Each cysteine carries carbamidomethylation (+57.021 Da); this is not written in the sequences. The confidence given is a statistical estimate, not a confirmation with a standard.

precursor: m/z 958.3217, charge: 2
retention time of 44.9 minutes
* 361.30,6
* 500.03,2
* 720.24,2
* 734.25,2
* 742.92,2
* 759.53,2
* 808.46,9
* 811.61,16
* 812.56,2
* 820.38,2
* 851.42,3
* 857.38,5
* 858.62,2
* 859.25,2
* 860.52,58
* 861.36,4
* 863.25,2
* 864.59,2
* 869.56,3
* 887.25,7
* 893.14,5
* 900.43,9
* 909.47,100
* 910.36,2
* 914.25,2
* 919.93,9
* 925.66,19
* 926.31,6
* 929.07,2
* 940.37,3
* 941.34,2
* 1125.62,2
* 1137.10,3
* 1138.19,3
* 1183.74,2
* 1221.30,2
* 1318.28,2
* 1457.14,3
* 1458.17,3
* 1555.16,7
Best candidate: AMS[+79.9663]EVT[+79.9663]S[+79.9663]LHEDDWR
Certainty: 0.80
Observed mass: 1914.629 Da
Matched peaks:
* 361.30,6 [y2+]
* 500.03,2 [b5-H3PO4+]
* 720.24,2 [y5+]
* 734.25,2 [?]
* 742.92,2 [?]
* 759.53,2 [?]
* 808.46,9 [y12-H3PO4++]
* 811.61,16 [?]
* 812.56,2 [?]
* 820.38,2 [?]
* 851.42,3 [?]
* 857.38,5 [?]
* 858.62,2 [?]
* 859.25,2 [?]
* 860.52,58 [?]
* 861.36,4 [?]
* 863.25,2 [?]
* 864.59,2 [?]
* 869.56,3 [?]
* 887.25,7 [?]
* 893.14,5 [?]
* 900.43,9 [?]
* 909.47,100 [precursor-H3PO4++]
* 910.36,2 [?]
* 914.25,2 [?]
* 919.93,9 [?]
* 925.66,19 [?]
* 926.31,6 [?]
* 929.07,2 [b7-NH3+]
* 940.37,3 [?]
* 941.34,2 [?]
* 1125.62,2 [?]
* 1137.10,3 [?]
* 1138.19,3 [?]
* 1183.74,2 [?]
* 1221.30,2 [?]
* 1318.28,2 [?]
* 1457.14,3 [b12-H3PO4+]
* 1458.17,3 [b12-H3PO4+ iso1]
* 1555.16,7 [b12+]

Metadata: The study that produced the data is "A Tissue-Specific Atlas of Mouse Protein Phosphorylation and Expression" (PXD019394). Organism: Mus musculus. Experimental condition: run type: fraction series; material: testis; extract: phosphopeptides, SCX-IMAC enrichment; fraction: 2. Digestion enzyme: trypsin. Note that the data were acquired on LTQ Orbitrap with CID fragmentation. MS2 resolution: low (0.5 m/z tolerance).